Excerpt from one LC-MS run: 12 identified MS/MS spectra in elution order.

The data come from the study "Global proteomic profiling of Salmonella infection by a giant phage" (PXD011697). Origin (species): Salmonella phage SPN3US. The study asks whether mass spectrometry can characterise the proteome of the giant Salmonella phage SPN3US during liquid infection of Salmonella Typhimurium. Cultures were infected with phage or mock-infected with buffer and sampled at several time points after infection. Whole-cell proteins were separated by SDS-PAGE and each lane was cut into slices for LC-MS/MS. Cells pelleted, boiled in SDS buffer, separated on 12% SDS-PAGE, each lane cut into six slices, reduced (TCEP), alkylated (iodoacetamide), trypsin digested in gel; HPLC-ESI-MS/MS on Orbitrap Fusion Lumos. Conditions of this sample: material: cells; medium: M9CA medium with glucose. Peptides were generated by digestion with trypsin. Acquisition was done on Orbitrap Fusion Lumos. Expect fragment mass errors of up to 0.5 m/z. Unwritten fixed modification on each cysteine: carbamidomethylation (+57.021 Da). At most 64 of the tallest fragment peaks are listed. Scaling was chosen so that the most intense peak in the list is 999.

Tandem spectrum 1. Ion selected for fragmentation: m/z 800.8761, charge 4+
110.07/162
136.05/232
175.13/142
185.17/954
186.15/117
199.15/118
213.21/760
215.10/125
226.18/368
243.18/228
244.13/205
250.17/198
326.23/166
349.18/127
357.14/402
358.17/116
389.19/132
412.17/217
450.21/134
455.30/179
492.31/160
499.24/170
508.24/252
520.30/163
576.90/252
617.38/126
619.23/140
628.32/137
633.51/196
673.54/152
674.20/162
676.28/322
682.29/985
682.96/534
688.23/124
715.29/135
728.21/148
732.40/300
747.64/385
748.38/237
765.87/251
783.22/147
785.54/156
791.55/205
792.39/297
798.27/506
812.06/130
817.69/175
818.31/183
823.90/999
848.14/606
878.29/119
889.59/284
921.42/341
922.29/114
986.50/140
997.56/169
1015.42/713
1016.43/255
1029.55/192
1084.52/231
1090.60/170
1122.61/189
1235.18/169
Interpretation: LVIENYPQGESEM[+15.9949]VTMPNHPNKPEMGSR, probability 99%
What each peak is:
110.07: imm(H)
136.05: imm(Y)
175.13: y(1)
185.17: a(2)
213.21: b(2)
326.23: b(3)
450.21: y(4)
455.30: b(4)
508.24: y(9)^2 or b(9)^2
576.90: y(10)^2
676.28: y(6)
682.29: y(12)^2
715.29: b(6)-17
732.40: b(6)
791.55: y(21)^3
798.27: y(14)^2
823.90: y(22)^3
848.14: y(15)^2
878.29: y(23)^3
921.42: y(16)^2
997.56: b(9)-17 or y(9)-18
1015.42: y(9)
1016.43: y(9) isotope
1029.55: y(18)^2
1084.52: b(19)-18^2
1122.61: y(20)^2
1235.18: y(22)^2

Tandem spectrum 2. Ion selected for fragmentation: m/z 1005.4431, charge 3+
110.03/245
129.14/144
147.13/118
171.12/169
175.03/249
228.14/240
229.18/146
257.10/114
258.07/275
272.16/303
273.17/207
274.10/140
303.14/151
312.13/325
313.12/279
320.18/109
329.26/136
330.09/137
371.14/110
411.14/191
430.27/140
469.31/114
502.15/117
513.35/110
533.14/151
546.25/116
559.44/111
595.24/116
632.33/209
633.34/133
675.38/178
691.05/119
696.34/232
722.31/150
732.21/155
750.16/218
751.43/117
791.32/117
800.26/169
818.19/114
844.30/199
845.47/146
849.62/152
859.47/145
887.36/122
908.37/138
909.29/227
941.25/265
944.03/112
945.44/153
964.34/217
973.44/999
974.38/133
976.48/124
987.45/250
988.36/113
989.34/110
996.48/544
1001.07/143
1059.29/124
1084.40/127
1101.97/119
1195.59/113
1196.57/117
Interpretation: LGGLGGDYDGDTGSANCPMSTEALEENRK, probability 90%
What each peak is:
129.14: y(1)-18
147.13: y(1)
171.12: b(2)
228.14: b(3)
303.14: y(2)
430.27: y(7)^2
546.25: y(4)
675.38: y(5)
859.47: y(7)
887.36: b(10)-18
1084.40: y(20)^2

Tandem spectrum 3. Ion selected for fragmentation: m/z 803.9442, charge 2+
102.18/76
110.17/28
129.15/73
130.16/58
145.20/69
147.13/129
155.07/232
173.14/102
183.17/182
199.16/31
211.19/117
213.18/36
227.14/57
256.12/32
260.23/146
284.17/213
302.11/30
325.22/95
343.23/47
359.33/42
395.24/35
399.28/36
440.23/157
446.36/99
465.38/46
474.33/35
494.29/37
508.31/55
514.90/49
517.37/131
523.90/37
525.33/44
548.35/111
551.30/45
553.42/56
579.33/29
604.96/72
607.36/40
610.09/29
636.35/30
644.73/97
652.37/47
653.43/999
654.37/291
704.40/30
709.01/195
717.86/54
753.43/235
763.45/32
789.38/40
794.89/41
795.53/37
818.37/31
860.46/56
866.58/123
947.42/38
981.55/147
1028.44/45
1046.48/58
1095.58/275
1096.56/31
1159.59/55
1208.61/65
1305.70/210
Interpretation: ATEPLNDIVHASVLK, probability 99%
What each peak is:
110.17: imm(H)
129.15: y(1)-18
145.20: a(2)
147.13: y(1)
155.07: b(2)-18
173.14: b(2)
260.23: y(2)
284.17: b(3)-18
302.11: b(3)
359.33: y(3)
399.28: b(4)
446.36: y(4)
494.29: b(5)-18
517.37: y(5)
548.35: y(10)^2
604.96: y(11)^2
636.35: y(6)-18
653.43: y(12)^2
654.37: y(6)
709.01: y(13)-18^2
753.43: y(7)
866.58: y(8)
981.55: y(9)
1095.58: y(10)
1096.56: y(10) isotope
1305.70: y(12)

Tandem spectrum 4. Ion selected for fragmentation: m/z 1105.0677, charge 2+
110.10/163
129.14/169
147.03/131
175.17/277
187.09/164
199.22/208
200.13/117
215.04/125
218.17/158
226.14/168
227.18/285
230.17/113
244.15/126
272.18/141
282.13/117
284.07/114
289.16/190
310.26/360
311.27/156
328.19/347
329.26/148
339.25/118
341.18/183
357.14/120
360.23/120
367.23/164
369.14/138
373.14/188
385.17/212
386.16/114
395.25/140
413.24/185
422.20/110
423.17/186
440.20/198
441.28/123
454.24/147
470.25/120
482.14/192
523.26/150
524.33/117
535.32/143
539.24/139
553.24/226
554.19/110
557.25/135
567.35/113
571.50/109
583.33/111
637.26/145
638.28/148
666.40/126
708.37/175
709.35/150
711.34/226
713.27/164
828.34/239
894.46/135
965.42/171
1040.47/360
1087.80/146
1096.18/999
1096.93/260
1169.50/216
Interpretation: QTLVRDDLLDEAEQTLHGR, probability 99%
What each peak is:
110.10: imm(H)
175.17: y(1)
215.04: y(2)-17
230.17: b(2)
369.14: y(3)
482.14: y(4)
583.33: y(5)
711.34: y(6)
713.27: b(6)
828.34: b(7)
894.46: y(8)-17
1040.47: y(9)
1096.18: p-18^2
1169.50: b(10)

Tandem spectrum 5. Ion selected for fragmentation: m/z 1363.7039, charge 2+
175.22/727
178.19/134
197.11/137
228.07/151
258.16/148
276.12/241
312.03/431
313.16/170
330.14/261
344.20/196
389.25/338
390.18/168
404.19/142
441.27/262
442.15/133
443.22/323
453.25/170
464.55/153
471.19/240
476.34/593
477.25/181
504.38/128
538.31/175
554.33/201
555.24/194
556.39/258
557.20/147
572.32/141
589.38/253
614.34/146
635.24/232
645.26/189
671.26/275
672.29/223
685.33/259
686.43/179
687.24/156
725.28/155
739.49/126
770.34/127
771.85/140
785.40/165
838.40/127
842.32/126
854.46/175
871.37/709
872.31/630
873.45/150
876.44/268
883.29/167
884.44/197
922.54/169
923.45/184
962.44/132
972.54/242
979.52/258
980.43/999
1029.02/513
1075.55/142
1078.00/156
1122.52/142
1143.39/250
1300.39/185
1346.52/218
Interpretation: VTELLDLVGLGDKHDSYPANLSGGQK, probability 90%
What each peak is:
258.16: y(2)-17
312.03: b(3)-18
330.14: b(3)
389.25: y(4)
443.22: b(4)
476.34: y(5)
477.25: y(5) isotope
538.31: b(5)-18
556.39: b(5)
572.32: y(6)-17
589.38: y(6)
671.26: b(6)
685.33: y(7)-18
854.46: y(9)-17
871.37: y(9)
883.29: b(8)
922.54: b(9)-18 or y(18)^2
1029.02: y(20)^2

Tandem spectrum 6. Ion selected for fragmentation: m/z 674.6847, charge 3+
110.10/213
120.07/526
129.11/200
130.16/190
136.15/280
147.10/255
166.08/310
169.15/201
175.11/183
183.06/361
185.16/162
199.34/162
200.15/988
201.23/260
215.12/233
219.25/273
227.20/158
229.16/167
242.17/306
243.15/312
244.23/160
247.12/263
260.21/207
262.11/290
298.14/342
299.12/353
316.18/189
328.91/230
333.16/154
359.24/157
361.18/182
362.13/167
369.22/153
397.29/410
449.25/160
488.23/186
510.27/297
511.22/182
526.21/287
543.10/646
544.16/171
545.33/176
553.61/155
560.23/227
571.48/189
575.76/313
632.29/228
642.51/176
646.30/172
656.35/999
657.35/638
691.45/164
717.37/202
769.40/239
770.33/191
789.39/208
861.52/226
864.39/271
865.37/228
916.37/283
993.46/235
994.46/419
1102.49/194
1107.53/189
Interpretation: AQVFNFSSGPAM[+15.9949]LPAEVLK, probability 99%
What each peak is:
120.07: imm(F)
147.10: y(1)
183.06: b(2)-17
200.15: b(2)
242.17: y(2)-18
243.15: y(2)-17
260.21: y(2)
299.12: b(3)
359.24: y(3)
488.23: y(4)
543.10: y(10)^2
560.23: b(5)
571.48: y(11)^2
656.35: y(6)
769.40: y(7)
789.39: y(15)^2
864.39: b(8)-17
916.37: y(8)

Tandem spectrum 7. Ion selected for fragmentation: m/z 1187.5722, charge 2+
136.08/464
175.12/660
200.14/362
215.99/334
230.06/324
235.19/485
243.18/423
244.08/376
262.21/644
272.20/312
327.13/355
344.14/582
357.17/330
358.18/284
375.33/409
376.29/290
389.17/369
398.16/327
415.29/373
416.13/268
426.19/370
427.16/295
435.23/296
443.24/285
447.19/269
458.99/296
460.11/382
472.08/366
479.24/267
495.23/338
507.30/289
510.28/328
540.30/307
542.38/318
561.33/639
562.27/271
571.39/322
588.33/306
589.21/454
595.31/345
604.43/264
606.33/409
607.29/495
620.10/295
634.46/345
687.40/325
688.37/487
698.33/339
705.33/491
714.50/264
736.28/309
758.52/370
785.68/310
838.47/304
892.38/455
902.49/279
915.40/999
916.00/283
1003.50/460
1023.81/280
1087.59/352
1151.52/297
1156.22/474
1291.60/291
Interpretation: VYTNQVWEGFFTGM[+15.9949]HSVISR, probability 90%
What each peak is:
136.08: imm(Y)
175.12: y(1)
235.19: a(2)
262.21: y(2)
375.33: y(3)
561.33: y(5)
562.27: y(5) isotope
606.33: b(5)
687.40: b(6)-18
688.37: b(6)-17
698.33: y(6)
705.33: b(6)
902.49: y(8)
1003.50: y(9)

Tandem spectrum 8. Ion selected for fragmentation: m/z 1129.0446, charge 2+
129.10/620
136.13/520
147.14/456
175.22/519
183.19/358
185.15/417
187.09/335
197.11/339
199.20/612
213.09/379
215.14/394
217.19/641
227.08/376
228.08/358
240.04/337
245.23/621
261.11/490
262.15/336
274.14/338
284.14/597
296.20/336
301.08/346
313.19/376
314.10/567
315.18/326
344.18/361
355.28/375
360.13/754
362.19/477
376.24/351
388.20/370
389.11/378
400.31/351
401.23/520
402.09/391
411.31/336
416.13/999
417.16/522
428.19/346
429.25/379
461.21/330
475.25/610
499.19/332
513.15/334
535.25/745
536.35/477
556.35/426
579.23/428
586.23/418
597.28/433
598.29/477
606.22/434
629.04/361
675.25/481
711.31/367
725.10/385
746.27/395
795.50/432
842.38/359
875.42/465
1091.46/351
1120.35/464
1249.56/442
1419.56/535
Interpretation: MIDYTLTGIENMSLAENSVR, probability 99%
What each peak is:
136.13: imm(Y)
175.22: y(1)
217.19: a(2)
227.08: b(2)-18
245.23: b(2)
274.14: y(2)
360.13: b(3)
475.25: y(4)
606.22: b(5)-18
675.25: y(6)
875.42: y(8)
1249.56: y(11)
1419.56: y(13)

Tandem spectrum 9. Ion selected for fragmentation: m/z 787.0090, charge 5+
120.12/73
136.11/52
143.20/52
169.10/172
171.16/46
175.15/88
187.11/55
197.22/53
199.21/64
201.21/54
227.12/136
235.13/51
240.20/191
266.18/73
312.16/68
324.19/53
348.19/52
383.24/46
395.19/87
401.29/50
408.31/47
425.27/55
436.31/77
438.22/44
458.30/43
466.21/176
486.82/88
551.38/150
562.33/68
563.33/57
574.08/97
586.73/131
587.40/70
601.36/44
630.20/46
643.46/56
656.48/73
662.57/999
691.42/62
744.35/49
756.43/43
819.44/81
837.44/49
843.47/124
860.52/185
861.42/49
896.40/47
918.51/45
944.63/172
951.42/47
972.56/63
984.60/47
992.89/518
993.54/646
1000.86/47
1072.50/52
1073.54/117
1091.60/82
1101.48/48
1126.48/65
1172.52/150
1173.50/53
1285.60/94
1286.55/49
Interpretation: LERPTFVEEALPEPAAPVPPAPQTFAEQVQEHLHR, probability 99%
What each peak is:
120.12: imm(F)
175.15: y(1)
312.16: y(2)
408.31: y(3)-17
425.27: y(3)
486.82: b(8)^2
551.38: b(9)^2
562.33: y(4)
586.73: b(10)^2
643.46: b(11)^2
662.57: y(17)^3
691.42: y(5)
744.35: b(6)
756.43: b(13)^2
819.44: y(6)
843.47: b(7)
860.52: y(14)^2
918.51: y(7)
972.56: b(8)
992.89: y(17)^2
1073.54: a(9)
1101.48: b(9)
1126.48: y(20)^2
1172.52: b(10)
1173.50: b(10) isotope
1285.60: b(11)
1286.55: b(11) isotope

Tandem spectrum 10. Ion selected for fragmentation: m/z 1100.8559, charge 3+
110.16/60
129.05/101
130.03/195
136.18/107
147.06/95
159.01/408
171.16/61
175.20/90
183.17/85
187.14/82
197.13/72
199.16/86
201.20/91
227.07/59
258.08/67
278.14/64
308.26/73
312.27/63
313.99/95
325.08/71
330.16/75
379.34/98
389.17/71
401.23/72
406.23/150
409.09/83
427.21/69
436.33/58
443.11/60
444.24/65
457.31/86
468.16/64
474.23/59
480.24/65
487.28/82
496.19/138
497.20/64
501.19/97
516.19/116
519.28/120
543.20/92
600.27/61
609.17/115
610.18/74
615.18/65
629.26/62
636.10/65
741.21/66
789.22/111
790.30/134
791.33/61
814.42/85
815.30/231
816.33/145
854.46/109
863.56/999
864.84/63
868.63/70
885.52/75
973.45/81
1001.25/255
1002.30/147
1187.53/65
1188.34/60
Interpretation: REDDVSLWWSEATPPLATGSGYEYALGAMK, probability 90%
What each peak is:
129.05: a(1) or y(1)-18
130.03: y(1)-17
136.18: imm(Y)
147.06: y(1)
159.01: imm(W)
175.20: y(3)^2
201.20: b(3)^2
258.08: a(2)
278.14: y(2)
308.26: b(5)^2
389.17: y(4)-17
401.23: b(3)
406.23: y(4)
501.19: b(8)^2 or y(5)-18
516.19: b(4)
519.28: y(5)
615.18: b(5)
815.30: b(7) or y(16)^2
854.46: y(17)-18^2
863.56: y(17)^2
885.52: b(15)^2
973.45: a(8)
1187.53: b(9)
1188.34: b(9) isotope

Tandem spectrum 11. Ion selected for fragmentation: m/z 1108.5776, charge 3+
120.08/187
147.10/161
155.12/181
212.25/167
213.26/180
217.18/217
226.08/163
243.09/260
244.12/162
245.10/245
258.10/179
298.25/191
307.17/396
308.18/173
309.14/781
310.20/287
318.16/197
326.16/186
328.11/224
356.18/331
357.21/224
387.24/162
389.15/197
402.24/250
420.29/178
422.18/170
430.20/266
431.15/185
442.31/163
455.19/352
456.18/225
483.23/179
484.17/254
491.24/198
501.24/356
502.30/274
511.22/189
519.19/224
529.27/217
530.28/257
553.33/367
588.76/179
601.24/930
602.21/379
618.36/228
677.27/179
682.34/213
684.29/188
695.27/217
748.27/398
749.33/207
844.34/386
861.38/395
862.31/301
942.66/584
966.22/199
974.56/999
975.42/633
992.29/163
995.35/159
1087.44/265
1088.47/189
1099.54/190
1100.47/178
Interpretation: FIGM[+15.9949]TEPSIIAAEPPNPLVNELIIM[+15.9949]PDIEK, probability 90%
What each peak is:
120.08: imm(F)
147.10: y(1)
243.09: b(2)-18
258.10: y(2)-18
318.16: b(3)
389.15: y(3)
553.33: b(10)^2
601.24: y(5)
602.21: y(5) isotope
677.27: b(6)-18
695.27: b(6)
748.27: y(6)
749.33: y(6) isotope
844.34: y(7)-17
861.38: y(7)
974.56: y(17)^2 or y(8)
992.29: b(9)
1087.44: b(10)-18 or y(9)

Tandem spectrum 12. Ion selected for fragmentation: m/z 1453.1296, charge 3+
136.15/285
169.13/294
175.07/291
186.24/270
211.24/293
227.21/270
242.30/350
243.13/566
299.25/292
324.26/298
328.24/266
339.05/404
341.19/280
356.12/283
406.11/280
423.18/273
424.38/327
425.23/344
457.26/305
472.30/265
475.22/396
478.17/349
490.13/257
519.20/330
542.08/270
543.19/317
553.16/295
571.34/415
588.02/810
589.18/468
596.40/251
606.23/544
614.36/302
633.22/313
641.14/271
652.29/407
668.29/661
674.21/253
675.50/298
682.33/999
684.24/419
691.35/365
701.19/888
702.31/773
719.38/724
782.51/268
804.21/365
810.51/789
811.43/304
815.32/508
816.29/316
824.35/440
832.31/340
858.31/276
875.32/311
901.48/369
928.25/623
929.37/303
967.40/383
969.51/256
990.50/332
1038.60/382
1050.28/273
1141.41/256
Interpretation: EAYNQLINPEPVMFPTVADLNVTPLQLPVDIDKPILAIR, probability 90%
What each peak is:
136.15: imm(Y)
175.07: y(1)
341.19: y(3)-18
472.30: y(4)
478.17: b(4)
606.23: b(5)
675.50: y(12)^2
682.33: y(6)
719.38: b(6)
810.51: y(7)
811.43: y(7) isotope
832.31: b(7)
1038.60: y(9)